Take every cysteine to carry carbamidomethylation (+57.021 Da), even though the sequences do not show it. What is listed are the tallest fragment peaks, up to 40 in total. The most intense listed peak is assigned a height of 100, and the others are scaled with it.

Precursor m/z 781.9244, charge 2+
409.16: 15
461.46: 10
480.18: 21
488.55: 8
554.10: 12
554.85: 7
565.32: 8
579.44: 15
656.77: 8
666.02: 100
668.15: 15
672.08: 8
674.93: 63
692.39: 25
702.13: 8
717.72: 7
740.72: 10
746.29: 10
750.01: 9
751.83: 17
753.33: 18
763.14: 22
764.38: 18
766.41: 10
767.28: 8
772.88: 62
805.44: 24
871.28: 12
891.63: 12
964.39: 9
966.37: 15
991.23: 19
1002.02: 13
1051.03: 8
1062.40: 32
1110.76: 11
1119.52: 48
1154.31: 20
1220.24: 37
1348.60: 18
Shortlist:
#1 TIQTGADAIIVAMMK 99%
Modifications: none
Elemental formula: C67H119N17O21S2
Calculated monoisotopic mass: 1561.8208 Da
Intensity explained: 65%
Protein match: R-phenyllactate dehydratase beta subunit (fldC, A0A136WEH2)
Measured neutral mass: 1561.834 Da
Order not shown by the fragments: T1-I2, D7-A8, M13-K15
Peak assignments:
409.16	y3
480.18	y4
554.10	b6-H2O
579.44	y5
666.02	y13-H2O(2+)
674.93	y13(2+)
692.39	y6
772.88	precursor-H2O(2+)
805.44	y7
871.28	b9
966.37	b10-H2O
991.23	y9
1062.40	y10
1119.52	y11
1220.24	y12
1348.60	y13

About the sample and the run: Species listed for the study: Acetobacterium wieringae and Anaerotignum neopropionicum DSM 3847. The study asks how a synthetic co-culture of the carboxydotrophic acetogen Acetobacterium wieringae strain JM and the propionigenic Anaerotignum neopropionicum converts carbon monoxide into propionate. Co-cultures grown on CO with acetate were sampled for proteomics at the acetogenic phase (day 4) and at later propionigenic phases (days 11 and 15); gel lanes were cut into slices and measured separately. Sample details: strain: Acetobacterium wieringae strain JM + Anaerotignum neopropionicum DSM 3847; material: cell pellet; treatment: carbon monoxide with 20 mM acetate; medium: basal medium with 1 mM formate, 0.1 g/L yeast extract, 20 mM acetate, CO/N2/CO2 (50:30:20) headspace; time: day 15; extract: SDS lysate, in-gel trypsin digest; fraction: gel slice 2. The digestion used trypsin. Instrument and fragmentation method: LTQ Orbitrap, CID. MS2 resolution: low (0.5 m/z tolerance).